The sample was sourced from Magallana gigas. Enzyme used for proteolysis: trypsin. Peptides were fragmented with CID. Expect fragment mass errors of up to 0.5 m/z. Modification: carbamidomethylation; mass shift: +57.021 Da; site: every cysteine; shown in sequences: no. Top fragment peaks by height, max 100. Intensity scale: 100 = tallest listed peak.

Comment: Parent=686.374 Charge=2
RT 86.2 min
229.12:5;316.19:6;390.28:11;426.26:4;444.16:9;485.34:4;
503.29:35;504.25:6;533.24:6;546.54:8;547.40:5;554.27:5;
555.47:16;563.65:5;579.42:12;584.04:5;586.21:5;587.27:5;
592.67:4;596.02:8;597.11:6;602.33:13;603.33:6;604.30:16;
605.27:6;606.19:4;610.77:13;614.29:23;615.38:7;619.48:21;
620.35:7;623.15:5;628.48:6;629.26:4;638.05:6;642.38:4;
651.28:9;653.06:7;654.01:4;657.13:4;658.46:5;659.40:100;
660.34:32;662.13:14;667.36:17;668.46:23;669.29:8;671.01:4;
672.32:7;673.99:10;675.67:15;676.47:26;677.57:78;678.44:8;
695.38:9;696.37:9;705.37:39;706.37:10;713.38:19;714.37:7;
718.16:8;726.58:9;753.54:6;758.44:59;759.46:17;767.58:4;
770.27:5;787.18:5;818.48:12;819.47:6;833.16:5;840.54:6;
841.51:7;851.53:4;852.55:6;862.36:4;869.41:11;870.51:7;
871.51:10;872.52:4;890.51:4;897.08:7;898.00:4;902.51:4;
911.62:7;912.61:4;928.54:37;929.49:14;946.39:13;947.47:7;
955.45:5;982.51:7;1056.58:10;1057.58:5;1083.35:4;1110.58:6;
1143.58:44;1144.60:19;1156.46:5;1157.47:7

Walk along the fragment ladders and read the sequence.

The precursor's neutral mass is 1370.733 Da, given m/z 686.374 and charge 2+.

Reading the y ions from the C-terminus, with water plus a proton (19.018) as the start:
y? 390.28: +371.26 = an unassigned stretch
y? 503.29: +113.01 = L/I
y? 602.33: +99.04 = V
y? 659.40: +57.07 = G
y? 758.44: +99.04 = V
y? 871.51: +113.07 = L/I
y? 928.54: +57.03 = G
y? 1056.58: +128.04 = K/Q
y? 1143.58: +87.00 = S
The last y ion falls 228.16 short of MH+, which corresponds to a mass that would fit D + L/I, or E + V, or M + P, or N + N

Reading from the N-terminal end, the b series starts at a proton (1.007):
b2 229.12: +228.11 = a mass that would fit D + L/I, or E + V, or M + P, or N + N
b3 316.19: +87.07 = S
b4 444.16: +127.97 = K/Q
b6 614.29: +170.13 = a mass that would fit A + V, or G + L/I
b7 713.38: +99.09 = V
b? 869.41: +156.03 = a mass that would fit R, or G + V
b? 982.51: +113.10 = L/I
b? 1110.58: +128.07 = K/Q
From the last b ion to the whole peptide (MH+ - H2O): 243.15 = a mass that would fit D + K/Q, or E + N, or G + W, or R + S

Partial sequence: [gap 228.11]S(K/Q)GLVGVL(K/Q)[gap 243.15]. Leu and Ile weigh the same, so both are written L.

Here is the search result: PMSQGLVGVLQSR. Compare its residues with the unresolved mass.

228.11: PM, 228.093 by calculation
243.15: SR, 243.133 by calculation
Whole peptide: calculated 1370.734 Da, measured 1370.733.

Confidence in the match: firm
Peaks accounted for: [(390.28, "y3"), (503.29, "y4"), (602.33, "y5"), (659.40, "y6"), (758.44, "y7"), (871.51, "y8"), (928.54, "y9"), (1056.58, "y10"), (1143.58, "y11"), (229.12, "b2"), (316.19, "b3"), (444.16, "b4"), (614.29, "b6"), (713.38, "b7"), (869.41, "b9"), (982.51, "b10"), (1110.58, "b11"), (485.34, "y4-H2O"), (642.38, "y6-NH3"), (426.26, "b4-H2O"), (695.38, "b7-H2O"), (696.37, "b7-NH3"), (851.53, "b9-H2O"), (677.57, "parent-H2O++"), (504.25, "y4 isotope"), (603.33, "y5 isotope"), (615.38, "b6 isotope"), (660.34, "y6 isotope"), (714.37, "b7 isotope"), (759.46, "y7 isotope"), (870.51, "b9 isotope"), (872.52, "y8 isotope"), (929.49, "y9 isotope"), (1057.58, "y10 isotope"), (1144.60, "y11 isotope")]